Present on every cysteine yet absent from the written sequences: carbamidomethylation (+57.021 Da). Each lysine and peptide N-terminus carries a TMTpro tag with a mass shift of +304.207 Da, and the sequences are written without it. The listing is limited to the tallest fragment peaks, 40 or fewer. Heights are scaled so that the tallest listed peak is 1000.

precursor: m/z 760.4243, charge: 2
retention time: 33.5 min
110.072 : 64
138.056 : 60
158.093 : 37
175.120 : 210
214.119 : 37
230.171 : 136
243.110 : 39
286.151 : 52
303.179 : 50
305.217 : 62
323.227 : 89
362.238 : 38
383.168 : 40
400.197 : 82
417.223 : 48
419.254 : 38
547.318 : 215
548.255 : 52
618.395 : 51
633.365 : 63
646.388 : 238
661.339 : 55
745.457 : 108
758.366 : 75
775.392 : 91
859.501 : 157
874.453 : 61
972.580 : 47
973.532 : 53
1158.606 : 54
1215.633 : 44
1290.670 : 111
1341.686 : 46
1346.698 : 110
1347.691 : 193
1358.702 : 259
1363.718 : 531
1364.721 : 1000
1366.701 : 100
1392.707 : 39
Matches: {"GGQVVNLMNQR": "99%"}
Backbone bonds with an ion: 10 of 10
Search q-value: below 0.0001
Protein match: AP2-associated protein kinase 1 (Aak1, Q3UHJ0)
Position in protein: 131-141
Organism: Mus musculus
Measured neutral mass: 1518.834 Da
Order not shown by the fragments: none
Explained peaks: {"b4": 646.388, "b3": 547.318, "y1": 175.120, "b6": 859.501, "b5": 745.457, "y6": 775.392, "y3-NH3": 400.197, "y6-NH3": 758.366, "whole tag": 305.217, "y7": 874.453, "y10": 1158.606, "y8": 973.532, "y2-NH3": 286.151, "a4": 618.395, "y2": 303.179, "y3": 417.223, "b7": 972.580, "b2": 419.254, "b1": 362.238, "y1-NH3": 158.093}

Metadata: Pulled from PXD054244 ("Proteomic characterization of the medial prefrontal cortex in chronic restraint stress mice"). Sample source (organism): Mus musculus. Sample conditions: material: medial prefrontal cortex. Digestion: trypsin. MS used: Orbitrap Fusion Lumos.